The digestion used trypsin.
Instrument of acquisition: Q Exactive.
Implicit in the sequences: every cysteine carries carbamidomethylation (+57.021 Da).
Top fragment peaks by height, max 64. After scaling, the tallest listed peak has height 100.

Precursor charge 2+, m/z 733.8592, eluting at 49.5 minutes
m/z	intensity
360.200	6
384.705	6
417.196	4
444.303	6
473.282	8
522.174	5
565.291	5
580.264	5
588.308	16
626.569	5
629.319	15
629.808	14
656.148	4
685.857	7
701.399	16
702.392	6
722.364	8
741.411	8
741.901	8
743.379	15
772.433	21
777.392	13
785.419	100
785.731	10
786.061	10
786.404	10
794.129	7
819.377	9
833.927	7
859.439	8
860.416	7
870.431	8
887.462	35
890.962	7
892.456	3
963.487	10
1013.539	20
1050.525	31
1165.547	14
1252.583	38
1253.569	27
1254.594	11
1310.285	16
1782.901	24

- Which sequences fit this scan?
  - LTSDYDALDIANR | 99%

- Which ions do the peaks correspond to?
    360.200 y3
  417.196 b4
  473.282 y4
  580.264 b5
  588.308 y5
  701.399 y6
  772.433 y7
  870.431 y8-NH3
  887.462 y8
  1050.525 y9
  1165.547 y10
  1252.583 y11

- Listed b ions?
  b4 and b5.